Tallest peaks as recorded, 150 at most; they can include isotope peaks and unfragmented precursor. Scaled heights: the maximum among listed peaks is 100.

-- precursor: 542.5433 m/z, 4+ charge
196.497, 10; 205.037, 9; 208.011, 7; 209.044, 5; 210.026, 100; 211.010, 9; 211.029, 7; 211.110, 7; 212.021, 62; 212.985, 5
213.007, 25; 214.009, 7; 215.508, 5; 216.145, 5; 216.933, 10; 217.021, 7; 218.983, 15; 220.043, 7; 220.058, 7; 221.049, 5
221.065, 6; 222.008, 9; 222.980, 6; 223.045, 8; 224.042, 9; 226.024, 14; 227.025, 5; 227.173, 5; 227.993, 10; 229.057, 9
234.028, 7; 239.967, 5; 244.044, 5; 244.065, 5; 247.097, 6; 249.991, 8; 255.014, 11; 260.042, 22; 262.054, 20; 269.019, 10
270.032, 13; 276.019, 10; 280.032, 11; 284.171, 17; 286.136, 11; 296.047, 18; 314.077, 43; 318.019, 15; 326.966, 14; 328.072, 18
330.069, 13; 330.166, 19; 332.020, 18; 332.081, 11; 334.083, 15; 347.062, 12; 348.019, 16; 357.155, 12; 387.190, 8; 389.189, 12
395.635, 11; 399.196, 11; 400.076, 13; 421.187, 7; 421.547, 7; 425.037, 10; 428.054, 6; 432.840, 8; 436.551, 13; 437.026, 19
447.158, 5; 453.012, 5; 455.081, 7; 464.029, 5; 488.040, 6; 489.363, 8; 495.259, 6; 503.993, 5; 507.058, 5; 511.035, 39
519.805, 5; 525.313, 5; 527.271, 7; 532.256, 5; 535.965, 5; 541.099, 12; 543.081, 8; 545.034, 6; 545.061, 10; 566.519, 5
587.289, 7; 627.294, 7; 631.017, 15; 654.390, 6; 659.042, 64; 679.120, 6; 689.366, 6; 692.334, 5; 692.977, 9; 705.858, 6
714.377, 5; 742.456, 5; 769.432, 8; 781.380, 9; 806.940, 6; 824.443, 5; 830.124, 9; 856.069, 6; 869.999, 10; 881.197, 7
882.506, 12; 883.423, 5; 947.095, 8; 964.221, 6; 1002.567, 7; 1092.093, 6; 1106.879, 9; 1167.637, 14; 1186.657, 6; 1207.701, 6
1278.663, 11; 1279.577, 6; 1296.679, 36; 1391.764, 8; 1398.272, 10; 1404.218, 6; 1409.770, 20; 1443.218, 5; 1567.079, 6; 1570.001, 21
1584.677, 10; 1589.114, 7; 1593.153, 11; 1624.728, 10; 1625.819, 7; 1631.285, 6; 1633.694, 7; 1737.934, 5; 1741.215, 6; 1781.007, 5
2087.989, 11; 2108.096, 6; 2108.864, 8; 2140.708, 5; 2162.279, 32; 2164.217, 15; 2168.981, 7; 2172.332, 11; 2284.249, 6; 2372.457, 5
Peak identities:
| m/z | ion |
|---|---|
| 284.17 | y2 +HK |
| 654.39 | y5 +KEI |
| 882.51 | y7 +LD |
| 519.81 | y9²⁺ +GV |
| 1167.64 | y10 +E |
| 1296.68 | y11 +E |
| 1409.77 | y12 +L |
| 330.17 | b3 +EVT |
| 1278.66 | y11-H2O |
| 1391.76 | y12-H2O |
| 211.11 | b2-H2O |
| 627.29 | b6-H2O |
Plausible peptides:
- EVTLDSLLEEGVLDKEIHK	strong
Modified residues: none
Bond coverage: 8 of 18
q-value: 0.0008
Protein: ATP-dependent RNA helicase MSS116, mitochondrial (MSS116, P15424)
Measured neutral mass: 2166.144 Da
Residues whose order the peaks leave open: E1-T3, L4-L7, G11-V12, L13-D14, K15-I17, H18-K19

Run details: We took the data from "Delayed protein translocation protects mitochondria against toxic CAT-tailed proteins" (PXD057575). Taxon: Saccharomyces cerevisiae. GFP-Trap magnetic bead immunoprecipitation of NS-mtGFP from yeast lysates, two-step on-bead trypsin digest, C18 stage tips; nano-LC (Acclaim PepMap C18, 50 cm, 360 min gradient) on Impact II Q-TOF, data-dependent MS/MS. Protease used: trypsin. Instrument: impact II. Fragments with a clear isotope pattern were recalculated as singly charged ions.